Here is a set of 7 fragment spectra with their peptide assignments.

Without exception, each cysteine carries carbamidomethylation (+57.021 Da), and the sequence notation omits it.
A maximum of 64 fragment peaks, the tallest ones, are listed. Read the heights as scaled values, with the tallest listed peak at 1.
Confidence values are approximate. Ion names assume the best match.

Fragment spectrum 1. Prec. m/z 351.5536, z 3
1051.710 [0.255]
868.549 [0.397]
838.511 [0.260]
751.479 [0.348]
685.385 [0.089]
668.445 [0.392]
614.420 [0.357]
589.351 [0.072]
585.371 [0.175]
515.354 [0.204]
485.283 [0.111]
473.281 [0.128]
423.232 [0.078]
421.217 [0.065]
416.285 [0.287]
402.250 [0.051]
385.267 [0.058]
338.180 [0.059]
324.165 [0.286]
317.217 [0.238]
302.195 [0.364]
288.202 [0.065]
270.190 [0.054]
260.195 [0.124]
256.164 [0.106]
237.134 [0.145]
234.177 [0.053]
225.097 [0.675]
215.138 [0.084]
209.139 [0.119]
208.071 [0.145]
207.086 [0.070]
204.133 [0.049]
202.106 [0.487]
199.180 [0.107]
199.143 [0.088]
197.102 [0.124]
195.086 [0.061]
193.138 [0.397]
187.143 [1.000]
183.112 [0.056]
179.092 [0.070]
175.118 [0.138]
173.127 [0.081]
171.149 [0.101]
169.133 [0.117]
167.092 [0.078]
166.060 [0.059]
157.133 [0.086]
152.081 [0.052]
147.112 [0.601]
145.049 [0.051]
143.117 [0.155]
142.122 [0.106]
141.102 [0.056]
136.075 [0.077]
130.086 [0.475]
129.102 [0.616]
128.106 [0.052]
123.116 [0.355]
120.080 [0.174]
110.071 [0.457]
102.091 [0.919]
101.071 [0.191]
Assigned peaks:
- 147.112: y_1 +K
- 260.195: y_2 +L
- 317.217: y_3 +G
- 416.285: y_4 +V
- 515.354: y_5 +V
- 614.420: y_6 +V
- 751.479: y_7 +H
- 838.511: y_8 +S
- 215.138: b_2 +TI
- 129.102: y_1-H2O
- 130.086: y_1-NH3
- 421.217: b_4-H2O
- 187.143: a_2
- 256.164: internal VVG
- 324.165: internal SHV
- 338.180: internal ISH
- 423.232: internal SHVV
- 110.071: imm. H
First choice: TISHVVVGLK (confident)
Calculated mass: 1051.6390 Da
Error: -0.0 ppm
Share of listed intensity explained: 42%
Cleavages seen: 8 of 9
Neutral mass: 1051.639 Da

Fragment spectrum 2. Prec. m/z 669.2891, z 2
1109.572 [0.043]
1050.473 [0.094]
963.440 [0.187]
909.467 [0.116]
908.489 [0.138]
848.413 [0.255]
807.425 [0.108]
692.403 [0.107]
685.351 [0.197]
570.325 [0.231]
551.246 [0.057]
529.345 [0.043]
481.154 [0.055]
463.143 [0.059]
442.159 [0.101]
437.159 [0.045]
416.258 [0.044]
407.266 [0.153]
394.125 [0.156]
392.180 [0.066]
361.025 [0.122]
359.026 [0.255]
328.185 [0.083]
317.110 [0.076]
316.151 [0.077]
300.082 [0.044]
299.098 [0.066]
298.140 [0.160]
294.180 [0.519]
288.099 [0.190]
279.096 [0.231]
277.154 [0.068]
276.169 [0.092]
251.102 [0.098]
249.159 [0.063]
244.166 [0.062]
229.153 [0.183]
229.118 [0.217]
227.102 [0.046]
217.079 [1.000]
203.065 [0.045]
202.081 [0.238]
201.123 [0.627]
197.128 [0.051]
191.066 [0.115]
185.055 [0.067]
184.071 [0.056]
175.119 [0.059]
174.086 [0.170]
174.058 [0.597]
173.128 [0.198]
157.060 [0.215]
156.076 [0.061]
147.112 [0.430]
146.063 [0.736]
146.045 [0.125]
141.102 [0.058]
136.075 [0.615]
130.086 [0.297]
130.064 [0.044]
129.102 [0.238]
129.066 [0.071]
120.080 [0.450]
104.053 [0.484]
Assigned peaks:
- 147.112: y_1 +K
- 294.180: y_2 +F
- 407.266: y_3 +L
- 570.325: y_4 +Y
- 685.351: y_5 +D
- 848.413: y_6 +Y
- 963.440: y_7 +D
- 1050.473: y_8 +S
- 174.058: b_1 +(ac)-M
- 288.099: b_2 +N
- 129.102: y_1-H2O
- 130.086: y_1-NH3
- 276.169: y_2-H2O
- 277.154: y_2-NH3
- 146.063: a_1
- 174.086: internal NS-CO
- 184.071: internal NS-H2O
- 185.055: internal SD-H2O
- 202.081: internal NS
- 203.065: internal SD
- 251.102: internal DY-CO
- 279.096: internal DY
- 299.098: internal NSD-H2O
- 317.110: internal NSD
- 392.180: internal DYL
- 394.125: internal DYD
- 442.159: internal YDY
- 481.154: internal SDYD
- 104.053: imm. M
- 120.080: imm. F
- 136.075: imm. Y
First choice: (ac)-MNSDYDYLFK (confident)
Calculated mass: 1336.5646 Da
Error: -0.7 ppm
Share of listed intensity explained: 61%
Cleavages seen: 9 of 9
Neutral mass: 1336.564 Da

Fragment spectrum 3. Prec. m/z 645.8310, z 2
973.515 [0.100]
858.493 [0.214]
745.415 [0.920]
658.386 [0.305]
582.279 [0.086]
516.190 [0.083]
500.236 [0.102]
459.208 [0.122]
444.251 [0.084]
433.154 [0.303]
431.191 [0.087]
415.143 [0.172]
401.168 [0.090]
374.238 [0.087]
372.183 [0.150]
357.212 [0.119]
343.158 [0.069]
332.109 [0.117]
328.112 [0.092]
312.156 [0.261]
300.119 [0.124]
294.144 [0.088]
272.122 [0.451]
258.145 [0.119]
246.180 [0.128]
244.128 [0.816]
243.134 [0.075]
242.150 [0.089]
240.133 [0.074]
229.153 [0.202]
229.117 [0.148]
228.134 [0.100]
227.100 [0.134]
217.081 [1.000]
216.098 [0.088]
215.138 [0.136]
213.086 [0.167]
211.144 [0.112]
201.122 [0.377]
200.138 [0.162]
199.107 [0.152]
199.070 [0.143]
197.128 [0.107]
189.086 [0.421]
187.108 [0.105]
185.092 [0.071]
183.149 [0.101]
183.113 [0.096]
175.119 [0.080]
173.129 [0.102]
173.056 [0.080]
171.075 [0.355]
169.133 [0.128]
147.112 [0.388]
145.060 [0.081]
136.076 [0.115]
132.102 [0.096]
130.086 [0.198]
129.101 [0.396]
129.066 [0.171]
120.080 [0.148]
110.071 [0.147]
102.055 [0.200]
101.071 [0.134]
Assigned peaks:
- 147.112: y_1 +K
- 246.180: y_2 +V
- 374.238: y_3 +Q
- 658.386: y_6 +GNL
- 745.415: y_7 +S
- 858.493: y_8 +I
- 973.515: y_9 +D
- 217.081: b_2 +TD
- 433.154: b_4 +TD
- 129.101: y_1-H2O
- 130.086: y_1-NH3
- 229.153: y_2-NH3
- 357.212: y_3-NH3
- 199.070: b_2-H2O
- 300.119: b_3-H2O
- 415.143: b_4-H2O
- 189.086: a_2
- 240.133: internal ISG-H2O
- 258.145: internal ISG
- 332.109: internal DTD
- 372.183: internal ISGN
- 101.071: imm. Q
First choice: TDTDISGNLQVK (confident)
Calculated mass: 1289.6463 Da
Error: +0.9 ppm
Share of listed intensity explained: 48%
Cleavages seen: 8 of 11
Neutral mass: 1289.647 Da

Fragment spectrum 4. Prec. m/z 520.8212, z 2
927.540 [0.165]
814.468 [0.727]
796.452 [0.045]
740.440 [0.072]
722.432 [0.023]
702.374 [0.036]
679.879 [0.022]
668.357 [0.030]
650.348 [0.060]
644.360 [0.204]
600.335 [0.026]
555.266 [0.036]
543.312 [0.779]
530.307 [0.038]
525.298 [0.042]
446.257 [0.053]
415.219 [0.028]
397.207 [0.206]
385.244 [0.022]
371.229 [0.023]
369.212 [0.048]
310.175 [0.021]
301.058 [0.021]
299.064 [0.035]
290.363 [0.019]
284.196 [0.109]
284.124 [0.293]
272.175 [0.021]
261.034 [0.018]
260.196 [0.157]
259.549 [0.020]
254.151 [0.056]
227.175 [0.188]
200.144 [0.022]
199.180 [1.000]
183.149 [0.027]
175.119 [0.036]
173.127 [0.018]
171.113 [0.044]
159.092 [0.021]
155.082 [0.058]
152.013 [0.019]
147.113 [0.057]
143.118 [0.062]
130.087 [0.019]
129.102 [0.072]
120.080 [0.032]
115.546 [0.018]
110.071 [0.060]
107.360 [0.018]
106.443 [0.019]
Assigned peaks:
- 147.113: y_1 +K
- 260.196: y_2 +L
- 446.257: y_4 +GE
- 543.312: y_5 +P
- 644.360: y_6 +T
- 814.468: y_8 +GL
- 927.540: y_9 +L
- 227.175: b_2 +IL
- 284.196: b_3 +G
- 129.102: y_1-H2O
- 130.087: y_1-NH3
- 371.229: y_3-H2O
- 525.298: y_5-H2O
- 796.452: y_8-H2O
- 199.180: a_2
- 143.118: internal LG-CO
- 155.082: internal PG
- 171.113: internal LG
- 284.124: internal PGE
- 369.212: internal GLTP
- 385.244: internal LGLT
- 397.207: internal PGEL
First choice: ILGLTPGELK (confident)
Calculated mass: 1039.6277 Da
Error: +0.1 ppm
Share of listed intensity explained: 83%
Cleavages seen: 8 of 9
Neutral mass: 1039.628 Da

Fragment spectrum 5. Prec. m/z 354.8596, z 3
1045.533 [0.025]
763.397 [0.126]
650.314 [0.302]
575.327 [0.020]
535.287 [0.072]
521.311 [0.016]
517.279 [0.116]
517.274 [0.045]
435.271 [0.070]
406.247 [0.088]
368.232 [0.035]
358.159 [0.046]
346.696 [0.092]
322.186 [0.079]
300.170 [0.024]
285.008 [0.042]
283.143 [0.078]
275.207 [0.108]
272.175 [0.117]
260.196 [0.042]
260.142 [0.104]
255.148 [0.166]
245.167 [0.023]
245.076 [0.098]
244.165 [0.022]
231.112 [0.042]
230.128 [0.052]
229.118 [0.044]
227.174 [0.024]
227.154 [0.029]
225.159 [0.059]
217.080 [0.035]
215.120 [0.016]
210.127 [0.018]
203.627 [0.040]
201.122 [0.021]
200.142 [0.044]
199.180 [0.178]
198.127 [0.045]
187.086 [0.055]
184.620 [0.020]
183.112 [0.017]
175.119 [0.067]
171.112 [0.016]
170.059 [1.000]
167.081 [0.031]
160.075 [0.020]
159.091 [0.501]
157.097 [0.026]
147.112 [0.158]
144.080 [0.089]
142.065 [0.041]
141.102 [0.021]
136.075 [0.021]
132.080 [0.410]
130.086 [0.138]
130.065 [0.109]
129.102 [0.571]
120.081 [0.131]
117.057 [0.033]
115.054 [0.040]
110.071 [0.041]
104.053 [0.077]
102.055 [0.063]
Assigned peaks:
- 147.112: y_1 +K
- 275.207: y_2 +K
- 406.247: y_3 +M
- 203.627: y_3(2+)
- 535.287: y_4 +E
- 650.314: y_5 +D
- 763.397: y_6 +I
- 300.170: b_2 +WI
- 129.102: y_1-H2O
- 130.086: y_1-NH3
- 517.279: y_4-H2O
- 272.175: a_2
- 358.159: internal IDE
- 102.055: imm. E
- 104.053: imm. M
- 159.091: imm. W
First choice: WIIDEMKK (confident)
Calculated mass: 1061.5580 Da
Error: -0.9 ppm
Share of listed intensity explained: 40%
Cleavages seen: 6 of 7
Neutral mass: 1061.557 Da

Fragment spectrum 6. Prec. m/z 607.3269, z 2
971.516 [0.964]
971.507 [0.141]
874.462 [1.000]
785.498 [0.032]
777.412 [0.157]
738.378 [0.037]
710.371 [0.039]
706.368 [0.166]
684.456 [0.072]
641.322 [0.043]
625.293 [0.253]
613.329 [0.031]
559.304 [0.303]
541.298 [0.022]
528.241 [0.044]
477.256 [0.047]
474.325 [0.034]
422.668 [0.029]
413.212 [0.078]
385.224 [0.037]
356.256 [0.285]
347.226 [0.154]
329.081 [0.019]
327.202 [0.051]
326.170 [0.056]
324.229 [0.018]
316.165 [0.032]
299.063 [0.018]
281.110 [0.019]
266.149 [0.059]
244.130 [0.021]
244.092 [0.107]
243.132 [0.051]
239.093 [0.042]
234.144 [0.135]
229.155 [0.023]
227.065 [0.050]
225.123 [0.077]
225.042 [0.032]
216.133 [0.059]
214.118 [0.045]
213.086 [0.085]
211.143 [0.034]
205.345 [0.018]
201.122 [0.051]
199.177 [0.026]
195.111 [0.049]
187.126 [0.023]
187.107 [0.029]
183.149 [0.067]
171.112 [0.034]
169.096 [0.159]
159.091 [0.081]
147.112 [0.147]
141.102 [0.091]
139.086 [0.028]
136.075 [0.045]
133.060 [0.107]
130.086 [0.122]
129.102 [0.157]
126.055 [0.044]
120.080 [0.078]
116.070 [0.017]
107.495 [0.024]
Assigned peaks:
- 147.112: y_1 +K
- 234.144: y_2 +S
- 347.226: y_3 +I
- 559.304: y_5 +PD
- 706.368: y_6 +F
- 777.412: y_7 +A
- 874.462: y_8 +P
- 971.516: y_9 +P
- 243.132: b_2 +(ac)-SI
- 129.102: y_1-H2O
- 130.086: y_1-NH3
- 216.133: y_2-H2O
- 541.298: y_5-H2O
- 477.256: y_9-H2O(2+)
- 225.123: b_2-H2O
- 141.102: internal PA-CO
- 169.096: internal PA
- 183.149: internal IP-CO
- 195.111: internal PP
- 201.122: internal IS
- 211.143: internal IP
- 213.086: internal PD
- 266.149: internal PPA
- 316.165: internal PAF
- 326.170: internal PDI
- 528.241: internal PAFPD
- 625.293: internal PPAFPD
- 641.322: internal PAFPDI
- 120.080: imm. F
First choice: (ac)-SIPPAFPDISK (confident)
Calculated mass: 1212.6390 Da
Error: +0.2 ppm
Share of listed intensity explained: 73%
Cleavages seen: 8 of 10
Neutral mass: 1212.639 Da

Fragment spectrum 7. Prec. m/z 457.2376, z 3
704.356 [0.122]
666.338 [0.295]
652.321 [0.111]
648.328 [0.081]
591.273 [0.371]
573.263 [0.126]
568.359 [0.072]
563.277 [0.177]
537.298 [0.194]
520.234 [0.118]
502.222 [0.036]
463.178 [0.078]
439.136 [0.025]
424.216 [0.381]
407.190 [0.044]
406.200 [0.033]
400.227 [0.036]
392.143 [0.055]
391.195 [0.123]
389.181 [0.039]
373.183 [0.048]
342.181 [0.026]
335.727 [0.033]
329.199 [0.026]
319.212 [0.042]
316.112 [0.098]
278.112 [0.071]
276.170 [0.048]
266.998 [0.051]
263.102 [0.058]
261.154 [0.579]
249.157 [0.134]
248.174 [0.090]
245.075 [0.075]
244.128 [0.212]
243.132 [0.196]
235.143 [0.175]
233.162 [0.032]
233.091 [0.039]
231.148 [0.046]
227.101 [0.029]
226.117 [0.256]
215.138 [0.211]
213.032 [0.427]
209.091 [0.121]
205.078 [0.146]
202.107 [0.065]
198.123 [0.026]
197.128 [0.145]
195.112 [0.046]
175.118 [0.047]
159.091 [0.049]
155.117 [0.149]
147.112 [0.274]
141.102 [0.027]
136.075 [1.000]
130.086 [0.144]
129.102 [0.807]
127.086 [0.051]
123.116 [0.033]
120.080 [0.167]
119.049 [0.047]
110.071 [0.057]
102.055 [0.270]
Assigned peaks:
- 147.112: y_1 +K
- 261.154: y_2 +N
- 424.216: y_3 +Y
- 537.298: y_4 +L
- 666.338: y_5 +E
- 276.170: b_2 +KF
- 391.195: b_3 +D
- 520.234: b_4 +E
- 591.273: b_5 +A
- 704.356: b_6 +I
- 129.102: y_1-H2O
- 130.086: y_1-NH3
- 244.128: y_2-NH3
- 407.190: y_3-NH3
- 648.328: y_5-H2O
- 373.183: b_3-H2O
- 502.222: b_4-H2O
- 573.263: b_5-H2O
- 248.174: a_2
- 563.277: a_5
- 215.138: internal IE-CO
- 243.132: internal IE
- 245.075: internal DE
- 263.102: internal FD
- 278.112: internal YN
- 316.112: internal DEA
- 392.143: internal FDE
- 463.178: internal FDEA
- 102.055: imm. E
- 120.080: imm. F
- 136.075: imm. Y
First choice: KFDEAIELYNK (confident)
Calculated mass: 1368.6925 Da
Error: -1.1 ppm
Share of listed intensity explained: 71%
Cleavages seen: 9 of 10
Neutral mass: 1368.691 Da

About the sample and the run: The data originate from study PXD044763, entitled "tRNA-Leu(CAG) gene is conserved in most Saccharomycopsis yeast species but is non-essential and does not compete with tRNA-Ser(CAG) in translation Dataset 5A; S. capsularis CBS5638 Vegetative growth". Organism of origin: Saccharomycopsis capsularis. Digestion protease: trypsin. Note that the instrument was Q Exactive. The peak lists were processed by MaxQuant, which moves fragments of known charge to their 1+ m/z.